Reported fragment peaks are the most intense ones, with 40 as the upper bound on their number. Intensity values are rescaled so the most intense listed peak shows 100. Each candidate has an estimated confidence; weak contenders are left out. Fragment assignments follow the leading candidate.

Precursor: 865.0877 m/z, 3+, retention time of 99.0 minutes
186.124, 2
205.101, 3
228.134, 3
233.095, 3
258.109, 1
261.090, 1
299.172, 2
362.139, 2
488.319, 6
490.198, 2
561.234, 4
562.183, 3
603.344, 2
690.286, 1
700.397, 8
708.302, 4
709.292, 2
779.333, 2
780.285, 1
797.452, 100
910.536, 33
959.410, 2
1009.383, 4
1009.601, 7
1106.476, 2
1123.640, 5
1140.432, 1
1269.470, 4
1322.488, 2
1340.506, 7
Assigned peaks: 488.319 is y4; 603.344 is y5; 700.397 is y6; 797.452 is y7; 910.536 is y8; 1009.601 is y9; 1123.640 is y10; 233.095 is b2; 362.139 is b3; 490.198 is b4; 561.234 is b5; 708.302 is b6; 779.333 is b7; 1009.383 is b9; 186.124 is y3-H2O++; 690.286 is b6-H2O; 205.101 is a2; 228.134 is LN internal; 258.109 is EQ internal; 261.090 is ME internal; 299.172 is ALN internal
Best hit: TMEQAFADDM[Oxidation]EALNVLPPDVITR at M+1
Assignment confidence: 90%
Also possible: none
Mods: oxidation on M10
Elemental formula: C111H178N28O39S2
Monoisotopic mass: 2591.2247 Da
Intensity explained: 89%
Bond coverage: 14 of 22
Residues whose order the peaks leave open: T1-M2, M10-L13, V20-R23

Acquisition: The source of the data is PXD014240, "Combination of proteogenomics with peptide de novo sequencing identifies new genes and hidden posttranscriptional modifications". The sample under study is from Sordaria macrospora. Sample details: strain: R19027 (wild type); genotype: wild type; genome: PRJNA391581; material: mycelium; time: 7 days; medium: BMM liquid medium; method: trypsin digestion, pH 8. Enzyme used for proteolysis: trypsin.